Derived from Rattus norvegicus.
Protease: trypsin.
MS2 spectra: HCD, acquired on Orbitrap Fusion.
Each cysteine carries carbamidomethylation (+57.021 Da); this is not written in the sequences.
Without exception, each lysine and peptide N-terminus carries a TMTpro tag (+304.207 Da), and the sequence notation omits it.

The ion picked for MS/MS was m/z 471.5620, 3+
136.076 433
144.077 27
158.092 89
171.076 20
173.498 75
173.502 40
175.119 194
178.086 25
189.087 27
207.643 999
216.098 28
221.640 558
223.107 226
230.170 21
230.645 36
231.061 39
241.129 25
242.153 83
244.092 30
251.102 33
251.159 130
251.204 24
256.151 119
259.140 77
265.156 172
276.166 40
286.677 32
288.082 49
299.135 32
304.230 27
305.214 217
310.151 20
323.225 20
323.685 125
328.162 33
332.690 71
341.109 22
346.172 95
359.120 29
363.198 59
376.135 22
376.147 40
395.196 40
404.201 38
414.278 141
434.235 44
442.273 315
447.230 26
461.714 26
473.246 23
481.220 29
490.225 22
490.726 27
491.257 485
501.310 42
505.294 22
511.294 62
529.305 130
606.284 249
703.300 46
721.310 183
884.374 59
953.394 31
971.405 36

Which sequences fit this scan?
* HSYDDGASTR (confidence 99%)

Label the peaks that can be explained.
136.08 (imm(Y)) | 158.09 (y1-NH3) | 171.08 (int. ST-H2O) | 175.12 (y1) | 189.09 (int. ST) | 216.10 (int. GAS) | 221.64 (b1++) | 223.11 (int. SY-CO) | 231.06 (int. DD) | 244.09 (int. DGA) | 251.10 (int. SY) | 256.15 (b2-H2O++) | 259.14 (y2-NH3) | 265.16 (b2++) | 276.17 (y2) | 288.08 (int. DDG) | 305.21 (tag ion) | 346.17 (y3-NH3) | 359.12 (int. DDGA) | 363.20 (y3) | 395.20 (b4-H2O++) | 404.20 (b4++) | 414.28 (a1) | 434.24 (y4) | 442.27 (b1) | 461.71 (b5++) | 473.25 (y5-H2O) | 481.22 (b6-H2O++) | 490.23 (b6++) | 490.73 (b6++ isotope) | 491.26 (y5) | 501.31 (a2) | 511.29 (b2-H2O) | 529.31 (b2) | 606.28 (y6) | 703.30 (y7-H2O) | 721.31 (y7) | 884.37 (y8) | 953.39 (y9-H2O) | 971.41 (y9)